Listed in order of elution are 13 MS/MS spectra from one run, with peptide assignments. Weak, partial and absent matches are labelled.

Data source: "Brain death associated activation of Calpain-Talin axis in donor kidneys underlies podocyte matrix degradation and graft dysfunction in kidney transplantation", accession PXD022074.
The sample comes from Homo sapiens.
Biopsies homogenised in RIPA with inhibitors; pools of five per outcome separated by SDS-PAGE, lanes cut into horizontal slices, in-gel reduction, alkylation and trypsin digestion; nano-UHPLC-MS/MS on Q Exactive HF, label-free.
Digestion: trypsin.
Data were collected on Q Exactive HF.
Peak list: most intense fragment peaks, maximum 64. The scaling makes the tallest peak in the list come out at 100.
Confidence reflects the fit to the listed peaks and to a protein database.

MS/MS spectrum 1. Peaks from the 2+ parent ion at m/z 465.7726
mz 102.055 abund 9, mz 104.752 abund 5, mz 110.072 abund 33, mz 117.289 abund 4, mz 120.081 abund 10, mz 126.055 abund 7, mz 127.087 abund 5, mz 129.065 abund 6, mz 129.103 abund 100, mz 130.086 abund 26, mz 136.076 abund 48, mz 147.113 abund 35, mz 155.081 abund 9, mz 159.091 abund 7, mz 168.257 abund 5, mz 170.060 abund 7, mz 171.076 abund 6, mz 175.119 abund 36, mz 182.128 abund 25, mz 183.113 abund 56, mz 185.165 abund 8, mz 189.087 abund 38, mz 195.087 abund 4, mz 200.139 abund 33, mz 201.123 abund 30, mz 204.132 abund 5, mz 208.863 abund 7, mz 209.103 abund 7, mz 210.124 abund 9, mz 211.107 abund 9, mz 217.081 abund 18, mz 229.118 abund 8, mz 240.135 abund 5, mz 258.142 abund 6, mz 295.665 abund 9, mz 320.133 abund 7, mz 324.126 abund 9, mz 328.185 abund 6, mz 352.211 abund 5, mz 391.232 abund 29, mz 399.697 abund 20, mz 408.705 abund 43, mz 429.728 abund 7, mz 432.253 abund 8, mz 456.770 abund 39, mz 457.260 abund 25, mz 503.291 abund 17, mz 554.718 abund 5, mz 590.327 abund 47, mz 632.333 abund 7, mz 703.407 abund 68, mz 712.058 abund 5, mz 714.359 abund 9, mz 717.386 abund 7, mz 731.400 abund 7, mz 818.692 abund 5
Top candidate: QVLSAKER
Reliability: 85%
Peak assignments:
ion	m/z
y1	175.12
y3	432.25
y4	503.29
y5	590.33
y5++	295.67
y6	703.41
y6++	352.21
b2-H2O	210.12
b2-NH3	211.11
a2	200.14
prec-H2O++	456.77
prec-NH3++	457.26
Imm-E	102.06

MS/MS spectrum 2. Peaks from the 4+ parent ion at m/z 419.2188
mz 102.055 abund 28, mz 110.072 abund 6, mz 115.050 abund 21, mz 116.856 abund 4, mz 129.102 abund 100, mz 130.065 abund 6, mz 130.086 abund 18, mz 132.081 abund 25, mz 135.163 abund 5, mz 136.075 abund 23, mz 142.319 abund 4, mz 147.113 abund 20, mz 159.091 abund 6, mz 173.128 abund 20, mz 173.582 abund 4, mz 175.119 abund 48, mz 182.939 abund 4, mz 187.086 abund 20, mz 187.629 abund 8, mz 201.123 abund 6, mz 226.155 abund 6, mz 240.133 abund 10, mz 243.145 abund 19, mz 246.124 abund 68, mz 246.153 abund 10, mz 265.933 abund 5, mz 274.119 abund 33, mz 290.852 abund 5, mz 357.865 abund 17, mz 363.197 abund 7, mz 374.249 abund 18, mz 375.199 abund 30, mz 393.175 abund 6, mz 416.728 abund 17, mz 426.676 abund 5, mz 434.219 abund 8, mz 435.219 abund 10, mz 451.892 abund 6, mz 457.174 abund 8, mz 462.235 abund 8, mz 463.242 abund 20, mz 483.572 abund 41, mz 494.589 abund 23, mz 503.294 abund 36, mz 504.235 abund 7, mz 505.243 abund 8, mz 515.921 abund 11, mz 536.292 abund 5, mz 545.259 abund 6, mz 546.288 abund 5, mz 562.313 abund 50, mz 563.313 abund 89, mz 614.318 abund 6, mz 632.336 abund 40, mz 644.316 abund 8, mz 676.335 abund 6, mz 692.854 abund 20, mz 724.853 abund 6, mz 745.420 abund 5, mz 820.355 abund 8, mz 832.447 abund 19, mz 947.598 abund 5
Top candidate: KPPM(ox)DEKSLEEARK
Reliability: 99%
Peak assignments:
ion	m/z
y1	147.11
y3	374.25
y3++	187.63
y4	503.29
y5	632.34
y6	745.42
y7	832.45
y7++	416.73
y11++	676.34
y12++	724.85
y12+++	483.57
y13+++	515.92
b2	226.16
y1-H2O	129.10
y1-NH3	130.09
y4-H2O++	243.15
y5-H2O	614.32
y9-H2O++	536.29
y12-CH4SO++	692.85
internal PPM(ox)D	457.17
Imm-E	102.06

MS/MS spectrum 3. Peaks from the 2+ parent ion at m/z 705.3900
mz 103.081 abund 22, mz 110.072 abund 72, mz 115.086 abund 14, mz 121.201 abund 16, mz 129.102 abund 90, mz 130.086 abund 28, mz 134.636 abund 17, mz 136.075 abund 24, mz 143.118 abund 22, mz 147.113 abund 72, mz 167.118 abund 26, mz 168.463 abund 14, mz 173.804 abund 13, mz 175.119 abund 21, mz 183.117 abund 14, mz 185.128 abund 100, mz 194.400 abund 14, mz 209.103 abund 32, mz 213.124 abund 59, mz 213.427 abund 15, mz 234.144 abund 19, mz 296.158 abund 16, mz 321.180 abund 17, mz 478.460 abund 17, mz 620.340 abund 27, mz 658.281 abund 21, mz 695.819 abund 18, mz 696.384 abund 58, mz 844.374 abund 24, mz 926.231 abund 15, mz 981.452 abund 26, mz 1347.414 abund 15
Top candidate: unknown

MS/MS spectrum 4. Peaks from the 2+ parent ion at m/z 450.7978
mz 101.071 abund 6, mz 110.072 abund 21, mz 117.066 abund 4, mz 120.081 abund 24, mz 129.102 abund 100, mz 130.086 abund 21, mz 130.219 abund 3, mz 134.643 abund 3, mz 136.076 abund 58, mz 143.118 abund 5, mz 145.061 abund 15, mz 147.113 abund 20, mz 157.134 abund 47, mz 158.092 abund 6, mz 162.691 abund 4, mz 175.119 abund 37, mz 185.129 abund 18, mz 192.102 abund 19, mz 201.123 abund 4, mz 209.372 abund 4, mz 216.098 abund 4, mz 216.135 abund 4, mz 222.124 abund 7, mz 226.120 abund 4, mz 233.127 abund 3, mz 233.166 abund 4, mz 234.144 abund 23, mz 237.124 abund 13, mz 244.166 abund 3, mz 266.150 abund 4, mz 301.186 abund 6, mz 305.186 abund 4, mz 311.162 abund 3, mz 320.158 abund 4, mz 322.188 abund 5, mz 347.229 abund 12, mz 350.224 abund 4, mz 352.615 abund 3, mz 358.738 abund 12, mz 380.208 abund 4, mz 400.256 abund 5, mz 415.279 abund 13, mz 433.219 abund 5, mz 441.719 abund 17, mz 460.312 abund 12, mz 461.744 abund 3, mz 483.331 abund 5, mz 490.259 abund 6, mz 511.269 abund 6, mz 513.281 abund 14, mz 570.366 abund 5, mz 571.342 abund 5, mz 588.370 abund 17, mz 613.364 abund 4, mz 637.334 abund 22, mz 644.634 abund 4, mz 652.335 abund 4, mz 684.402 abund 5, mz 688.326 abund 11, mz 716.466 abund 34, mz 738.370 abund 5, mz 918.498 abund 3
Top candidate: ALKQILSK
Reliability: 99%
Peak assignments:
ion	m/z
y1	147.11
y2	234.14
y3	347.23
y4	460.31
y5	588.37
y6	716.47
y6++	358.74
y7++	415.28
b2	185.13
y1-H2O	129.10
y1-NH3	130.09
y2-H2O	216.14
y5-H2O	570.37
y5-NH3	571.34
y6-NH3++	350.22
a2	157.13
internal LKQI	483.33
Imm-Q	101.07

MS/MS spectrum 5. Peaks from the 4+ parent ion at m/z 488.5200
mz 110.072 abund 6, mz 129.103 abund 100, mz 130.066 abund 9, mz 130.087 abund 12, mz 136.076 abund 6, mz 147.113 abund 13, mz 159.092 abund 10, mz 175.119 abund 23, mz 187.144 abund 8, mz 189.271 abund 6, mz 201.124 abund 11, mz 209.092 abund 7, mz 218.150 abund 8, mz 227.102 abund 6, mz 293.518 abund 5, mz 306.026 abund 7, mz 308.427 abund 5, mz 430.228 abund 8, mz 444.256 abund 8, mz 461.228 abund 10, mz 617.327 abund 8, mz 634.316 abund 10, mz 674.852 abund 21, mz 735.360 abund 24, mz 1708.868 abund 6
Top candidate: no peptide assigned

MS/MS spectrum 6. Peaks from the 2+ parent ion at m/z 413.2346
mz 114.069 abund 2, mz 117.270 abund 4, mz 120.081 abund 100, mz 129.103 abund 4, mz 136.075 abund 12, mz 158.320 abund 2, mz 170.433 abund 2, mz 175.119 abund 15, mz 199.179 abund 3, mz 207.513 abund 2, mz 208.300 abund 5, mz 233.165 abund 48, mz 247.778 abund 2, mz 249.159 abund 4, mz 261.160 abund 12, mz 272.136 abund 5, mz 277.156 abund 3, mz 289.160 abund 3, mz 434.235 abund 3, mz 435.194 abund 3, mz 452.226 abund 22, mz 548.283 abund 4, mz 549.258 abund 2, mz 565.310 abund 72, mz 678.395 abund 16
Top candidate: unassigned

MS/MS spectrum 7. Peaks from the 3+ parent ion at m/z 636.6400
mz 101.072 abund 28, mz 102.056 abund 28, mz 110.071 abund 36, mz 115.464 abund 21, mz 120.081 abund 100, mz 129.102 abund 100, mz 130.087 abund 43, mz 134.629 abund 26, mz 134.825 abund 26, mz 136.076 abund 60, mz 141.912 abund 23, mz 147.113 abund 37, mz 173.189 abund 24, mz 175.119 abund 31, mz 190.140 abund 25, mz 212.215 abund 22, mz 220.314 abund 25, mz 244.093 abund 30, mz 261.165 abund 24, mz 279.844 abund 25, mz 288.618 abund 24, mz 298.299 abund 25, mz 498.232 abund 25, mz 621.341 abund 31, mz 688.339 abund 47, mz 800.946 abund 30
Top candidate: no confident match

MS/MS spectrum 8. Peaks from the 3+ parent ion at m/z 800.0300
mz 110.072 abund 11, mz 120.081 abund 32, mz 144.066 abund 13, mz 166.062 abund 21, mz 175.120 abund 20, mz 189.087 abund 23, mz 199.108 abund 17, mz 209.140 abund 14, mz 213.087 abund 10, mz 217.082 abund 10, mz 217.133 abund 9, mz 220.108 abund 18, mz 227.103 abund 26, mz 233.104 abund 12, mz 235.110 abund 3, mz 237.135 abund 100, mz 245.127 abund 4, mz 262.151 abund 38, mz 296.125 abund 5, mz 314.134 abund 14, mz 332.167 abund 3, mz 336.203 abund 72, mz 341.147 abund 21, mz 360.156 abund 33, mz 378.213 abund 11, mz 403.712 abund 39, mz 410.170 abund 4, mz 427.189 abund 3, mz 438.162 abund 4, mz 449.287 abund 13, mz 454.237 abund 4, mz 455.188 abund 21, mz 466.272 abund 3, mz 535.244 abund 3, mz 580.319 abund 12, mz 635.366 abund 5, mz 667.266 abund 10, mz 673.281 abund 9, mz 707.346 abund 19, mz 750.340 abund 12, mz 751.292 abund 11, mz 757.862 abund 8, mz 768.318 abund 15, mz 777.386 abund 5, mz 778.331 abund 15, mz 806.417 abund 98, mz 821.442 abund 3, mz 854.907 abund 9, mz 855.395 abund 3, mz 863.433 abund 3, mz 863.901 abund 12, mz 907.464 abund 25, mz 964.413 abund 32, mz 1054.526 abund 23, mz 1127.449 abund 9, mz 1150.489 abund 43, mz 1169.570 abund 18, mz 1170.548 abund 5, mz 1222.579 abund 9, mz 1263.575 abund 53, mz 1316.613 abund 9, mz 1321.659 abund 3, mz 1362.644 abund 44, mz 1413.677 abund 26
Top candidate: not identified
Seems to contain ions of: VHVLWWNESADSR (2+, m/z 799.89): y1 175.12, b2 237.14, y2 262.15, b3 336.20, b4 449.29, y5 535.24, b5 635.37, y7 778.33, b6 821.44, y8 964.41, y9 1150.49, y10 1263.58, y11 1362.64

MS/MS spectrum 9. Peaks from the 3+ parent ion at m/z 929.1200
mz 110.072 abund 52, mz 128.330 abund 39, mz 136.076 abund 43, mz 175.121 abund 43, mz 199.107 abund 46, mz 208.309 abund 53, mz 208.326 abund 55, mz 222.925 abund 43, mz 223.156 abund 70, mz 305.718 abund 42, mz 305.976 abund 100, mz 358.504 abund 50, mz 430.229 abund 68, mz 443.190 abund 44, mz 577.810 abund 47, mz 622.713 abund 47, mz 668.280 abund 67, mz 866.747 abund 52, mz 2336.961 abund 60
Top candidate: not identified

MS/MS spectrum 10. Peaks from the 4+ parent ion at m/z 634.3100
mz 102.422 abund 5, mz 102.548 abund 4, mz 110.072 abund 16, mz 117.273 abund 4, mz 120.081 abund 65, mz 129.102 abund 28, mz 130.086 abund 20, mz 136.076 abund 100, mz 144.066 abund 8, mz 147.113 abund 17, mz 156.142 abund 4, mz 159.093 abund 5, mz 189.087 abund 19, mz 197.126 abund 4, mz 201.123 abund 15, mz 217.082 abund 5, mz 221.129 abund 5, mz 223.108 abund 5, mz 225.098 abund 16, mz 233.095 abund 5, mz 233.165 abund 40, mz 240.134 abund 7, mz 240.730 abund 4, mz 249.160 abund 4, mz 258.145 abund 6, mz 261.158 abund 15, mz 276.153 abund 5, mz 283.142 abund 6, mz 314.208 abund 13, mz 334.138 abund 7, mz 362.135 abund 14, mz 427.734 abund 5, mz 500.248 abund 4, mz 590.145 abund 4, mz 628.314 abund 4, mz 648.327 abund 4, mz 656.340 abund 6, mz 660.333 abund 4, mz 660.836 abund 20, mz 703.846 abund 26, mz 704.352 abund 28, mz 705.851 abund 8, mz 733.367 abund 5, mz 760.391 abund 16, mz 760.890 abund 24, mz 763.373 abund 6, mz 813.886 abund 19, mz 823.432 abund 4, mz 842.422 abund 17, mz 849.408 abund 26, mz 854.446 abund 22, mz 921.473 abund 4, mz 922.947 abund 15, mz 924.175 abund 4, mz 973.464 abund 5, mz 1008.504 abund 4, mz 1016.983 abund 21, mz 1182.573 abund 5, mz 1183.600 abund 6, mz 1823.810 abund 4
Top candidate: none found

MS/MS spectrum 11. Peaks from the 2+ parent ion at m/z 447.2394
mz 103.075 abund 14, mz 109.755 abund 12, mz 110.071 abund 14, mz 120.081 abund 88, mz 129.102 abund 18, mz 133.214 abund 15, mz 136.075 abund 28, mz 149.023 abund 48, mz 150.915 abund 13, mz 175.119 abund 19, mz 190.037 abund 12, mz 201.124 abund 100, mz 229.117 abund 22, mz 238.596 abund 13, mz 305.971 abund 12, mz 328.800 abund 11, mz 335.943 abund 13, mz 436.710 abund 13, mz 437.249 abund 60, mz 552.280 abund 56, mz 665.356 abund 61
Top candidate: DLIDYVR
Reliability: 80%
Peak assignments:
ion	m/z
y1	175.12
y3	437.25
y4	552.28
y5	665.36
b2	229.12
a2	201.12
Imm-Y	136.08

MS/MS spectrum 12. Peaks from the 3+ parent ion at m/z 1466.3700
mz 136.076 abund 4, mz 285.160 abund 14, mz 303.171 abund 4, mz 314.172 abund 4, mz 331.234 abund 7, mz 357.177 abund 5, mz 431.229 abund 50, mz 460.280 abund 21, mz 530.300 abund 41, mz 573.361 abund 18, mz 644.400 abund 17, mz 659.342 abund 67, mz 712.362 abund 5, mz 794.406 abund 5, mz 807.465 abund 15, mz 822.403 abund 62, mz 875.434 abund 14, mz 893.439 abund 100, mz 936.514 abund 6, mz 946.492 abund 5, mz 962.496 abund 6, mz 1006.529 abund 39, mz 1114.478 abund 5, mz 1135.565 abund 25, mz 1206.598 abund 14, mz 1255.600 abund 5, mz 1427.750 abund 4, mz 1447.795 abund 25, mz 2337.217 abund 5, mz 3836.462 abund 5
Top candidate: unassigned

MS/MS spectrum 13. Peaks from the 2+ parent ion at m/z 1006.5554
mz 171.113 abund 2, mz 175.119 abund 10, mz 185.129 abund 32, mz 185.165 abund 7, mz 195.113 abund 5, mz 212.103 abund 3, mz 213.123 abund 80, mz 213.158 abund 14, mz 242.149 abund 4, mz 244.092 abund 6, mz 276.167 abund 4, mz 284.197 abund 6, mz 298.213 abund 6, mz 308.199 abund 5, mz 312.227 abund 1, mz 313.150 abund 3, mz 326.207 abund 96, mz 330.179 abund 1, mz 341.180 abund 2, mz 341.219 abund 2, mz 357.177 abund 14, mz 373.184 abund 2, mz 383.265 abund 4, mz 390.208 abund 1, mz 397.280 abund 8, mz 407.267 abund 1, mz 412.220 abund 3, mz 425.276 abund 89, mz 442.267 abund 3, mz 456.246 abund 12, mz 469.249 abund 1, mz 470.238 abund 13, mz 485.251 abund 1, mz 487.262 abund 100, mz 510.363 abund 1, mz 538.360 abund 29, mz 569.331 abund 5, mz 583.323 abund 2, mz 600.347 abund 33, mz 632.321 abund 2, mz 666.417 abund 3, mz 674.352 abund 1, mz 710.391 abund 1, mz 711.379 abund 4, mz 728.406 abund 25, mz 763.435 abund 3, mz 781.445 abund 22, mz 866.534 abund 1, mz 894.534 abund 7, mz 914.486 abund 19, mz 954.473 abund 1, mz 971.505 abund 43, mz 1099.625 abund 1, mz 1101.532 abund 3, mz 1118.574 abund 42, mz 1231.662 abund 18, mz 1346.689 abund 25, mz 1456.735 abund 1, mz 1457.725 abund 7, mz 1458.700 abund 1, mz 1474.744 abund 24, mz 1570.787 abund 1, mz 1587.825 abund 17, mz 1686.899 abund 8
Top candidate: QVIDLGSGKGYLSSFLSLK
Reliability: 30%
Peak assignments:
ion	m/z
y7	781.45
y8	894.53
b3	341.22
b4	456.25
b5	569.33
b11	1118.57
b12	1231.66
y7-H2O	763.44